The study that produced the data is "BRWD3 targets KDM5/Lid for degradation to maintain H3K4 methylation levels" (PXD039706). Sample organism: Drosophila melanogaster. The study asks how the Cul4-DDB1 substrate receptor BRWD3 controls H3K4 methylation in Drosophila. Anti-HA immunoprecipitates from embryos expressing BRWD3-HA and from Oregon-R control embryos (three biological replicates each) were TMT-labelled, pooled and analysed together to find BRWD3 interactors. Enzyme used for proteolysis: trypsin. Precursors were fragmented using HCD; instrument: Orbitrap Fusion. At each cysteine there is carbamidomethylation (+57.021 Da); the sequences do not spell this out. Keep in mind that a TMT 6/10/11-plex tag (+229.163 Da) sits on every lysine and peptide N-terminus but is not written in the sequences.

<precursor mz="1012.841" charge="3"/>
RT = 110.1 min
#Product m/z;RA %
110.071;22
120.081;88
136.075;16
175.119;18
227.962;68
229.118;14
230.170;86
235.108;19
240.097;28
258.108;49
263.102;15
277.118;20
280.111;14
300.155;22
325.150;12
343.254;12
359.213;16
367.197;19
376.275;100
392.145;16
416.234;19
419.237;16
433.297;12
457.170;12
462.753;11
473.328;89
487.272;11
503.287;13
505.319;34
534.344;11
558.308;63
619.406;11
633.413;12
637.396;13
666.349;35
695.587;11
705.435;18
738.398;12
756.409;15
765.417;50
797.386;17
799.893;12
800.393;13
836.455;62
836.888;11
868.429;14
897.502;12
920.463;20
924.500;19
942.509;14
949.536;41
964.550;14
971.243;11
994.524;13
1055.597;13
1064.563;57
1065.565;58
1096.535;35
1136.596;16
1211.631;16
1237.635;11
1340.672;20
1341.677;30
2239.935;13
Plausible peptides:
* LCYVALDFEQEMATAAS(+27.99)SSSLEK	0.30
* LCYVALDFEQEMATAASS(+27.99)SSLEK	0.30
* LCYVALDFEQEMATAASSS(+27.99)SLEK	0.30
Measured neutral mass: 3035.501 Da
Peak labels (first sequence):
- 376.28: y1
- 505.32: y2
- 705.44: y4
- 994.52: y7
- 1065.57: y8
- 1136.60: y9
- 1237.64: y10
- 343.25: b1
- 503.29: b2
- 666.35: b3
- 765.42: b4
- 836.46: b5
- 949.54: b6
- 1064.56: b7
- 1211.63: b8
- 1340.67: b9
- 240.10: internal AAS(+27.99)-H2O
- 258.11: internal AAS(+27.99)
- 300.16: internal ALD
- 392.15: internal DFE
- 120.08: immonium F
- 136.08: immonium Y
- 230.17: cleaved tag
- 1341.68: b9 M+1